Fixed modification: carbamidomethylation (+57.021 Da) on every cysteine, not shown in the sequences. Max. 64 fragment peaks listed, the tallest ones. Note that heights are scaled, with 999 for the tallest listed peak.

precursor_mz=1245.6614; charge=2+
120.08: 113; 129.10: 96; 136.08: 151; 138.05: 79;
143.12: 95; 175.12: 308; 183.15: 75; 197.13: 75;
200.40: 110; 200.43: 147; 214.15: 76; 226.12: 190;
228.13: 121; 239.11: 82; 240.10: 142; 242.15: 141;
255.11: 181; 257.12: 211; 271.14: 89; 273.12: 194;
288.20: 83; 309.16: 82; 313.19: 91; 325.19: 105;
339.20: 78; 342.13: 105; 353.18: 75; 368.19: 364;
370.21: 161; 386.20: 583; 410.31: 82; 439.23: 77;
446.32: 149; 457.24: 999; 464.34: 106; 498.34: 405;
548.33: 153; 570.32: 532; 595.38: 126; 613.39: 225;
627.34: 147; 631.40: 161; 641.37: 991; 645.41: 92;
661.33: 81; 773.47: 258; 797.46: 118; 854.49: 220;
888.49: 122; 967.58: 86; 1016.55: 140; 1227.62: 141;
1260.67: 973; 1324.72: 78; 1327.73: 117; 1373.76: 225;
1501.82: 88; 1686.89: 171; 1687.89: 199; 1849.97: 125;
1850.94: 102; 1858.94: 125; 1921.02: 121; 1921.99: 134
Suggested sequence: (carb)-AGTIAIAYGQQLPFGADQFPLLR [high]
PTMs: carbamylation on the N-terminus | Source protein: 2-(3-amino-3-carboxypropyl)histidine synthase subunit 1 (GEV33_009815, A0A8J6L7H7) | Residues: 2620-2642 | Order not shown by the fragments: A1-T3, G9-Q10, P13-F14, G15-A16, P20-L21
Labelled peaks:
y1 +R: 175.12
y2 +L: 288.20
y4 +PL: 498.34
y5 +F: 645.41
y6 +Q: 773.47
y7 +D: 888.49
y9 +GA: 1016.55
y11 +PF: 1260.67
y12 +L: 1373.76
y13 +Q: 1501.82
y15 +GQ: 1686.89
y16 +Y: 1849.97
b3 +(carb)-AGT: 273.12
b4 +I: 386.20
b5 +A: 457.24
b6 +I: 570.32
b3-H2O: 255.11
b4-H2O: 368.19
b5-H2O: 439.23
internal-QL-CO: 214.15
internal-QL: 242.15
internal-QQ: 257.12
internal-QLP: 339.20
internal-QQL: 370.21
immonium F: 120.08
immonium Y: 136.08
y15+i: 1687.89

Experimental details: Organism(s): Tenebrio molitor. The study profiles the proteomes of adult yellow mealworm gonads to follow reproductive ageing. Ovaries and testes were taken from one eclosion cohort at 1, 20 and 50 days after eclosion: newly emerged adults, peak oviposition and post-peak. Sample conditions: material: ovary; time: 1 days post-eclosion. Enzyme: trypsin. Instrument: Q Exactive HF, HCD.